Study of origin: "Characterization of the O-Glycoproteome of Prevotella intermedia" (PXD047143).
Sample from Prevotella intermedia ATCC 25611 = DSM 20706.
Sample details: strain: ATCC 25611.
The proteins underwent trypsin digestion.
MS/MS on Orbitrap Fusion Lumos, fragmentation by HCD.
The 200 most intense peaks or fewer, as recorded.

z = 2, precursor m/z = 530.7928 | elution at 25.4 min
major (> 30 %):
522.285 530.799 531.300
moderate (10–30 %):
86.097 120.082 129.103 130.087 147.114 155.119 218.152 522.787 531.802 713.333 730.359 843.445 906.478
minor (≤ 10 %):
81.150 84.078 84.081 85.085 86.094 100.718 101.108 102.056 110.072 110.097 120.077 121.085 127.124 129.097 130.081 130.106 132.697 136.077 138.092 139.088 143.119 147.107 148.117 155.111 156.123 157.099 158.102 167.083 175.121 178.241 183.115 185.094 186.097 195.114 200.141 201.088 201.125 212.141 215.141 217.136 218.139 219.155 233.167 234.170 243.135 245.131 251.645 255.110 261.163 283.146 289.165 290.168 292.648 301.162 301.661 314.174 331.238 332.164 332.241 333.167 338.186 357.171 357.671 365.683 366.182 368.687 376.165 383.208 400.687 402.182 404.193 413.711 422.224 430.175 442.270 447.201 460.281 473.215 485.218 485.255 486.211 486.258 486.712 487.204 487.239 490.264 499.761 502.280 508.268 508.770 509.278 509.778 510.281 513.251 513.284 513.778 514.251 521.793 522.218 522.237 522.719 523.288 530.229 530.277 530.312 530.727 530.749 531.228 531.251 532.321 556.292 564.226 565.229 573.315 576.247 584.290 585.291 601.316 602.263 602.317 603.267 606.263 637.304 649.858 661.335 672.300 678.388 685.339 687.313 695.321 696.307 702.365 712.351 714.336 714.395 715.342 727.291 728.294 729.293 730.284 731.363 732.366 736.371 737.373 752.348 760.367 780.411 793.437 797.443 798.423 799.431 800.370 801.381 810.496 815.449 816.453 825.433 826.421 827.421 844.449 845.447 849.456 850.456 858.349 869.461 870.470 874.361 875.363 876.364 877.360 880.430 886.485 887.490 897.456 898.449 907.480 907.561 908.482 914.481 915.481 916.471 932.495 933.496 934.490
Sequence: [Delta:H(2)C(2)]-KGGNFAELAK
Assignment confidence: 90%
Matched intensity: 76%; Cleavages seen: 7 of 9; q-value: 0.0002; Measured neutral mass: 1059.571 Da
Peak labels:
- imm. K-17, 84.081
- imm. K-17 M+1, 85.085
- imm. L/I, 86.097
- imm. K, 101.108
- imm. E, 102.056
- imm. F, 120.082
- imm. F M+1, 121.085
- a1, 127.124
- y1-18, 129.103
- y1-17, 130.087
- y1-18 M+1, 130.106
- y1, 147.114
- y1 M+1, 148.117
- b1, 155.119
- b1 M+1, 156.123
- b2-17, 195.114
- y2-18, 200.141
- internal-AE, 201.088
- y2-17, 201.125
- b2, 212.141
- internal-EL-28, 215.141
- y2, 218.152
- y2 M+1, 219.155
- internal-EL, 243.135
- b6-17^2, 292.648
- b6^2, 301.162
- b6^2 M+1, 301.661
- internal-AEL, 314.174
- y3, 331.238
- y3 M+1, 332.241
- b7-17^2, 357.171
- b7-17^2 M+1, 357.671
- b7^2, 365.683
- internal-GGNF, 376.165
- b4, 383.208
- b8-17^2, 413.711
- b8^2, 422.224
- y4-18, 442.270
- y4, 460.281
- b5-17, 513.251
- b5-17 M+1, 514.251
- parent-18^2, 521.793
- parent-17^2, 522.285
- parent-17^2 M+1, 522.787
- parent-17^2 M+2, 523.288
- parent^2, 530.799
- parent^2 M+1, 531.300
- parent^2 M+2, 531.802
- b6-17, 584.290
- b6-17 M+1, 585.291
- b6, 601.316
- b6 M+1, 602.317
- y6, 678.388
- a7, 702.365
- b7-18, 712.351
- b7-17, 713.333
- b7-17 M+1, 714.336
- b7-17 M+2, 715.342
- b7, 730.359
- b7 M+1, 731.363
- b7 M+2, 732.366
- a8, 815.449
- a8 M+1, 816.453
- b8-18, 825.433
- b8-17, 826.421
- b8-17 M+1, 827.421
- b8, 843.445
- b8 M+1, 844.449
- b8 M+2, 845.447
- y8, 849.456
- y8 M+1, 850.456
- a9, 886.485
- a9 M+1, 887.490
- b9-17, 897.456
- y9, 906.478
- y9 M+1, 907.480
- y9 M+2, 908.482
- b9, 914.481
- b9 M+1, 915.481